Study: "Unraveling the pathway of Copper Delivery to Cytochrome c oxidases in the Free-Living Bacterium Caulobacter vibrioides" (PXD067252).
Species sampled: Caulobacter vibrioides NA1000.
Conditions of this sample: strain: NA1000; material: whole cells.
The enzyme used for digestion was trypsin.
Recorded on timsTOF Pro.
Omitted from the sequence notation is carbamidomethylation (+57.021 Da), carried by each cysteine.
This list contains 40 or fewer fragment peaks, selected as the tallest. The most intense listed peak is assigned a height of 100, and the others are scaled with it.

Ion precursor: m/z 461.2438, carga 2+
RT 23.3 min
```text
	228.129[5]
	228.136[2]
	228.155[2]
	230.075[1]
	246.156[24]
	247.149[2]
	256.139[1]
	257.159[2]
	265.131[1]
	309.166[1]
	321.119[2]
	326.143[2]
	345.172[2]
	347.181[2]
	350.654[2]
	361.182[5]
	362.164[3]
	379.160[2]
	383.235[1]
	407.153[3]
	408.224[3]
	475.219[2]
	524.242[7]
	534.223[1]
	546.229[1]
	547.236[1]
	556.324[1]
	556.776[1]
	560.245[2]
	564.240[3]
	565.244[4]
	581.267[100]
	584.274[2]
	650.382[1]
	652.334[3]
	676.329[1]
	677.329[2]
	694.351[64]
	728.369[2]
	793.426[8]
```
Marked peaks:
- 246.156: y2 +AR
- 361.182: y3 +D
- 524.242: y4 +Y
- 581.267: y5 +G
- 694.351: y6 +I
- 793.426: y7 +V
- 228.136: b3 +GAV
- 676.329: b7
- 564.240: y5-NH3
- 677.329: y6-NH3
- 407.153: internal-GYDA
Sequences that fit: {"GAVIGYDAR": 0.99}
PTMs: none
Elemental formula: C40H64N12O13
Explained intensity: 79%
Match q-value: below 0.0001
Protein: Xaa-pro aminopeptidase (CCNA_01593, A0A0H3C8H0)
Residues: 114-122
Order taken from the database: G1-A2, A8-R9